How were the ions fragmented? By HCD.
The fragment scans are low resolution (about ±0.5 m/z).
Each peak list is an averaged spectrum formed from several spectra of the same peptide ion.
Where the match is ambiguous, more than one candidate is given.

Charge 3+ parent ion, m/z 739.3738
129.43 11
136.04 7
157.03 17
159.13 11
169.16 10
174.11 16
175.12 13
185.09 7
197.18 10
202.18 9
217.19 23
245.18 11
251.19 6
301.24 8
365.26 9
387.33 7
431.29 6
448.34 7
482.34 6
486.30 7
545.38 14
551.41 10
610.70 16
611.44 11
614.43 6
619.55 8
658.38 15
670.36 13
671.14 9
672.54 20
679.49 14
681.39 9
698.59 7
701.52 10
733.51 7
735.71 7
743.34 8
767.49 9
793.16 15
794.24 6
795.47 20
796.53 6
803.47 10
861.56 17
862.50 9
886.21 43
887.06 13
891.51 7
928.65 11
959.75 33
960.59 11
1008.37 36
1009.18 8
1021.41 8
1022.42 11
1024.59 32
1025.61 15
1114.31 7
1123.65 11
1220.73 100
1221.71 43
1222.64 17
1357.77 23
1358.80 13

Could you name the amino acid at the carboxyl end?
R, arginine.

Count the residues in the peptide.
A total of 18 residues.

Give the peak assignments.
ion	m/z
y3	387.33
y4	486.30
y5	614.43
y6	701.52
y7	861.56
y7²⁺	431.29
y8	1024.59
y9	1123.65
y10	1220.73
y11	1357.77
y11²⁺	679.49
y14²⁺	886.21
y15²⁺	959.75
y16²⁺	1008.37
y16³⁺	672.54
b2	202.18
b17²⁺	1021.41
b2-NH3	185.09
a2	174.11
y13²⁺ or b13-H2O²⁺	793.16
precursor-H2O³⁺	733.51
imm Y	136.04
imm W	159.13
y7 M+1	862.50
y8 M+1	1025.61
y10 M+1	1221.71
y11 M+1	1358.80

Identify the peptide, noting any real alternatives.
- NSPFWNIHPVYC(+57.02)SQVLVR 99%

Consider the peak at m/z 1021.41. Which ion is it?
At m/z 1021.41: b17²⁺, corresponding to the first 17 residues (NSPFWNIHPVYCSQVLV), charge 2+.

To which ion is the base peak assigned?
The peak at m/z 1220.73 is y10: the last 10 residues (PVYCSQVLVR), charge 1+.

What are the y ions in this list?
y3, y4, y5, y6, y7, y8, y9, y10, y11, y14, y15 and y16.

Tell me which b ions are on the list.
b2 and b17.